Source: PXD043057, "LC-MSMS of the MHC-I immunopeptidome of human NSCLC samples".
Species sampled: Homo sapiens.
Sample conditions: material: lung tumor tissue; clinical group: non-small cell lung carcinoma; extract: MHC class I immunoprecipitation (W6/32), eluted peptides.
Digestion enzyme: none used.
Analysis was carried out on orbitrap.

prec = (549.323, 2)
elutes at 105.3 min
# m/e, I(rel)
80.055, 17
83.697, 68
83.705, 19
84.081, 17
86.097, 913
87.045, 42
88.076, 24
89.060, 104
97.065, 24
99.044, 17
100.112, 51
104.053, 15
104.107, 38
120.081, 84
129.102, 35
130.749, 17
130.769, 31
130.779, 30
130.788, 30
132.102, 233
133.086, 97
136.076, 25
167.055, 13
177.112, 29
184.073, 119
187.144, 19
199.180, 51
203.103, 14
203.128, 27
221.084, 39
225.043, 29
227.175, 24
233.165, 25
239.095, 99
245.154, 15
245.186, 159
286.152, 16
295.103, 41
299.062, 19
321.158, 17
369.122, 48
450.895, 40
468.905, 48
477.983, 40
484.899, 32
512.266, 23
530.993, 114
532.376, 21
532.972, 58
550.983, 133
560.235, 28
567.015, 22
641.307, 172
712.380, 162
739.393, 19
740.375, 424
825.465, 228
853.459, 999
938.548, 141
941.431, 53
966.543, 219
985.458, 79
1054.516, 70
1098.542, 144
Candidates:
1. [Gln->pyro-Glu]-QLMREVLLL - 0.99
Mods: cyclisation to pyroglutamate on the N-terminus; Formula: C50H88N12O13S; Calculated mass: 1096.6315 Da; Matched intensity: 62%; Bond coverage: 5 of 8; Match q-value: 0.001; Organism: Homo sapiens; Neutral mass: 1096.631 Da
Annotation: Imm-L/I = 86.097, Imm-M = 104.053, y1 = 132.102, y2-H2O = 227.175, y2 = 245.186, RE internal = 286.152, b5++ = 321.158, b4 = 512.266, b5 = 641.307, a6 = 712.380, b6 = 740.375, a7 = 825.465, b7 = 853.459, a8 = 938.548, b8 = 966.543